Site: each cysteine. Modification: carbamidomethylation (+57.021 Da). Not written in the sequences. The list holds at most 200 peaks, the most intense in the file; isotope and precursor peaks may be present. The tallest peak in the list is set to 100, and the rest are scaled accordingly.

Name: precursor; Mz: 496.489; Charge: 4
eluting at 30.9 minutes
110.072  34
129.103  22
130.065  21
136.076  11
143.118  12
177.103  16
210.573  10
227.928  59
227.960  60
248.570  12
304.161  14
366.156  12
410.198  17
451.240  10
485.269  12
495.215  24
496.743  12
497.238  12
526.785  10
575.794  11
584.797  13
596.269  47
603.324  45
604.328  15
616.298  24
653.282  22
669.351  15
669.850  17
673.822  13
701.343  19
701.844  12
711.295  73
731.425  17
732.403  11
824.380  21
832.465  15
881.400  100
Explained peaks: 110.072 = immonium H, 485.269 = y7^2, 603.324 = y4, 604.328 = y4 13C, 616.298 = y9^2, 669.351 = y11-CH4SO^2, 669.850 = y11-CH4SO^2 13C, 701.343 = y11^2, 701.844 = y11^2 13C, 731.425 = y5, 832.465 = y6
Top hit: HGGWGSGLDM[+15.9949]HTKPW[+31.9898]IR
Conf.: very low, 35%

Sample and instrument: Organisms in this study: Mus musculus and Heterocephalus glaber. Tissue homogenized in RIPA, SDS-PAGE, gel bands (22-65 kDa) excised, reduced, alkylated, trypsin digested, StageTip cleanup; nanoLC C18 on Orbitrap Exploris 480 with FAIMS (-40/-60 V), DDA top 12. Experimental condition: extract: in-gel tryptic digest. Protease for the digest: trypsin. Fragmentation: HCD; instrument: Orbitrap Exploris 480.